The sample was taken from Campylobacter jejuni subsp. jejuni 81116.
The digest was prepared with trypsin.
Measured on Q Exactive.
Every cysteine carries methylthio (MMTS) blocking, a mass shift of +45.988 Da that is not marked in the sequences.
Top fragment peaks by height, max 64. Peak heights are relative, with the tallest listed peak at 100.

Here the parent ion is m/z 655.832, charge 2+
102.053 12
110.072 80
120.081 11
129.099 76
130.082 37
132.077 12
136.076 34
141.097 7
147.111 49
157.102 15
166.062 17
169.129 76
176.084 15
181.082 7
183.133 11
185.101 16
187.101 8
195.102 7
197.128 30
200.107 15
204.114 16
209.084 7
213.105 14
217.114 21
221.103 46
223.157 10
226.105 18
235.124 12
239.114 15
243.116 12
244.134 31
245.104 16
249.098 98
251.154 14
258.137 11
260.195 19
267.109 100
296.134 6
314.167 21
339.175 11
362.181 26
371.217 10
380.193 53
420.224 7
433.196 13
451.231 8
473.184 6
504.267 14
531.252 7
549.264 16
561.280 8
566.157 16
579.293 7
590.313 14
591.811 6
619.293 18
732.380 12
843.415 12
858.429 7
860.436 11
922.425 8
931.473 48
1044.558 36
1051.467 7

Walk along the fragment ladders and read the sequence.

With a charge of 2+, the precursor at m/z 655.832 amounts to 1309.649 Da as a neutral molecule.

Series: y; read from: C-terminus; start: water plus a proton (19.018):
y1 147.111: +128.093 = K
y2 260.195: +113.084 = L/I
y4 504.267: +244.072 = a gap that could be D + E, or M(+15.99) + P
y5 619.293: +115.026 = D
y6 732.380: +113.087 = L/I
y7 860.436: +128.056 = Q
y8 931.473: +71.037 = A
y9 1044.558: +113.085 = L/I
Step from the last y ion to MH+: 266.10 = a gap that could be E + H

For the b series, read from the N-terminus and start from a proton (1.007):
b2 267.109: +266.102 = a gap that could be E + H
b3 380.193: +113.084 = L/I
b4 451.231: +71.038 = A
b5 579.293: +128.062 = Q
b? 922.425: +343.132 = an unassigned stretch
b? 1051.467: +129.042 = E
MH+ minus water minus the last b ion: 241.18 = a gap that could be K + L/I

b 922.425 plus y 504.267 differs from the neutral mass plus two protons by 115.03 = D

So far the sequence reads [266.102]LAQLDDELK, with masses in place of the unread parts. I and L are not distinguished.

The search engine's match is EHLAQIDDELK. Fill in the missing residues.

EH accounts for the 266.102 gap (calc. 266.102).
Whole peptide: calculated 1309.651 Da, measured 1309.649.

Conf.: near certain
Assigned peaks:
- y1, 147.111
- y2, 260.195
- y4, 504.267
- y5, 619.293
- y6, 732.380
- y7, 860.436
- y8, 931.473
- y9, 1044.558
- b2, 267.109
- b3, 380.193
- b4, 451.231
- b5, 579.293
- b8, 922.425
- b9, 1051.467
- y7-NH3, 843.415
- b2-H2O, 249.098
- b3-H2O, 362.181
- b5-H2O, 561.280
- a1, 102.053
- a2, 239.114
- immonium H, 110.072